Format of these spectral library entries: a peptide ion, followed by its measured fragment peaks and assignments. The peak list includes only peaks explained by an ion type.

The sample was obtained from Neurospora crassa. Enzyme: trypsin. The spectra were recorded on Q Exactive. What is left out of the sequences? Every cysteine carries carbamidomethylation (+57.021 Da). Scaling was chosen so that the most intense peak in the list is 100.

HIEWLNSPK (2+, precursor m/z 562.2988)
m=110.072 i=100 = imm H
m=129.102 i=22 = y1-H2O
m=130.087 i=10 = y1-NH3
m=147.113 i=17 = y1
m=157.097 i=3 = internal SP-CO
m=159.092 i=12 = imm W
m=185.092 i=3 = internal SP
m=202.082 i=2 = internal NS
m=223.156 i=77 = a2
m=226.155 i=10 = y2-H2O
m=244.166 i=37 = y2
m=251.150 i=31 = b2
m=288.134 i=2 = internal EW-CO
m=316.130 i=6 = internal EW
m=331.195 i=10 = y3
m=362.182 i=18 = b3-H2O
m=380.193 i=5 = b3
m=411.202 i=5 = internal IEW-H2O
m=427.231 i=3 = y4-H2O
m=428.214 i=5 = y4-NH3
m=429.211 i=7 = internal IEW
m=445.238 i=8 = y4
m=485.251 i=2 = y8-NH3++
m=558.323 i=8 = y5
m=744.395 i=7 = y6
m=855.428 i=5 = y7-H2O
m=873.449 i=16 = y7
m=986.520 i=7 = y8
Probability: 99%

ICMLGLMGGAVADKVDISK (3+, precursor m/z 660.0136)
m=104.054 i=71 = imm M
m=129.103 i=76 = y1-H2O
m=130.086 i=31 = y1-NH3
m=133.043 i=14 = imm C(cam)
m=147.113 i=46 = y1
m=186.088 i=15 = internal GGA
m=234.145 i=43 = y2
m=246.127 i=18 = a2
m=274.122 i=100 = b2
m=284.197 i=20 = internal LGL
m=302.154 i=57 = internal MLG
m=347.227 i=22 = y3
m=405.163 i=31 = b3
m=462.257 i=21 = y4
m=645.837 i=14 = y13++
m=689.427 i=22 = y6
m=804.443 i=17 = y7
m=875.470 i=30 = y8
m=974.536 i=15 = y9
m=1159.634 i=36 = y12
m=1290.657 i=17 = y13
Probability: 99%

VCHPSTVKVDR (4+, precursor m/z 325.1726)
m=110.072 i=100 = imm H
m=112.088 i=5 = imm R-NH3
m=133.043 i=6 = imm C(cam)
m=157.097 i=10 = internal PS-CO
m=158.093 i=13 = y1-NH3
m=167.082 i=11 = internal PS-H2O
m=175.119 i=97 = y1
m=185.091 i=9 = internal PS
m=189.087 i=3 = internal ST
m=235.120 i=5 = internal HP
m=250.647 i=4 = y4-NH3++
m=259.158 i=6 = y4++
m=268.129 i=15 = internal PST-H2O
m=270.102 i=16 = internal CH-CO
m=273.119 i=3 = y2-NH3
m=286.141 i=3 = internal PST
m=290.146 i=26 = y2
m=298.097 i=55 = internal CH
m=359.212 i=5 = y6++
m=389.215 i=65 = y3
m=402.733 i=5 = y7++
m=451.259 i=16 = y8++
m=517.310 i=54 = y4
m=616.377 i=17 = y5
m=717.425 i=13 = y6
m=804.452 i=11 = y7
Probability: 99%

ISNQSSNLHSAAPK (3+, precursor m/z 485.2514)
m=101.072 i=10 = imm Q
m=110.072 i=24 = imm H
m=129.103 i=100 = y1-H2O
m=130.086 i=10 = y1-NH3
m=147.113 i=14 = y1
m=173.129 i=16 = a2
m=201.124 i=5 = b2
m=226.156 i=9 = y2-H2O
m=244.166 i=23 = y2
m=315.170 i=2 = b3
m=315.202 i=4 = y3
m=367.170 i=2 = internal HSAA
m=473.272 i=8 = y5
m=561.785 i=3 = y11-NH3++
m=610.340 i=9 = y6
m=924.486 i=3 = y9
m=1011.512 i=7 = y10
Probability: 99%